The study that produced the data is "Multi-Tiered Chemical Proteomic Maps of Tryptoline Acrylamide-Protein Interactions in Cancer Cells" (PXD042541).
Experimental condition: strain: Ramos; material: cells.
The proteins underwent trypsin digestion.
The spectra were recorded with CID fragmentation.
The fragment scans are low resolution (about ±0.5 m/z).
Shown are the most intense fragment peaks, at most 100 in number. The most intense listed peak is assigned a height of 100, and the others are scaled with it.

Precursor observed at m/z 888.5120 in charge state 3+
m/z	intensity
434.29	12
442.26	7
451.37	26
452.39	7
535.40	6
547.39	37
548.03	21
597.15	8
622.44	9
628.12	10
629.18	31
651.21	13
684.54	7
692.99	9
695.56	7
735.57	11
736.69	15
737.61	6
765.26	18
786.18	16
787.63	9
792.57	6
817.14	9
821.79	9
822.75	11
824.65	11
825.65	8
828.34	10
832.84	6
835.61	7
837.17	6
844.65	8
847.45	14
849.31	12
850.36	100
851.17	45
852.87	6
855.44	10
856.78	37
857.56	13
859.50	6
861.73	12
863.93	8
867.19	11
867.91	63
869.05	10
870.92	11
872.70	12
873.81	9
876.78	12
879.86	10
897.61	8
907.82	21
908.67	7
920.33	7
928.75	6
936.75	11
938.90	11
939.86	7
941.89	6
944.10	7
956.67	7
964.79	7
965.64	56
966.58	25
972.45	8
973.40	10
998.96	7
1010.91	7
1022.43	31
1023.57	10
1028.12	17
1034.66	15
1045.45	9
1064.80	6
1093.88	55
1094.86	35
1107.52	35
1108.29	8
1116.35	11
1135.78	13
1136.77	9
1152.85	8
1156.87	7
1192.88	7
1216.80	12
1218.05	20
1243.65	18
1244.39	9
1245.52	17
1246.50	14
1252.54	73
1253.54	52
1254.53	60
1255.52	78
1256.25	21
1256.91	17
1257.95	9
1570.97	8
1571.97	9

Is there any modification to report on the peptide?
Yes, the peptide has a TMTpro tag on the N-terminus, a TMTpro tag on K15 and a TMTpro tag on K16.

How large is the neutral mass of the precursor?
First m/z − 1.00728, then × 3: 2662.514 Da.

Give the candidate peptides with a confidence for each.
(+304.21)-ETSIDDGLGSQYPLK(+304.21)K(+304.21) (very strong)

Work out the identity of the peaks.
{"y1": 451.37, "y4": 1093.88, "y4(2+)": 547.39, "y5": 1256.91, "y5(2+)": 629.18, "y6(2+)": 692.99, "y7(2+)": 736.69, "y8(2+)": 765.26, "y9(2+)": 821.79, "y11(2+)": 907.82, "b1": 434.29, "b2": 535.40, "b3": 622.44, "b4": 735.57, "b7": 1022.43, "b8": 1135.78, "b9": 1192.88, "b9(2+)": 597.15, "b12": 1570.97, "b12(2+)": 786.18, "b15(2+)": 1107.52, "b11-H2O(2+)": 695.56, "y10(2+) or b5": 850.36, "y1+i": 452.39, "b7+i": 1023.57, "y4+i": 1094.86, "b8+i": 1136.77, "y5+i": 1257.95, "b12+i": 1571.97}

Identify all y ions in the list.
y1, y4, y5, y6, y7, y8, y9 and y11.

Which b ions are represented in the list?
b1, b2, b3, b4, b7, b8, b9, b12 and b15.

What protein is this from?
Nuclear factor of activated T-cells, cytoplasmic 3 (NFATC3, Q12968), residues 370 to 385.

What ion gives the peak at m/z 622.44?
The m/z 622.44 peak is b3, meaning the first 3 residues (ETS), charge 1+.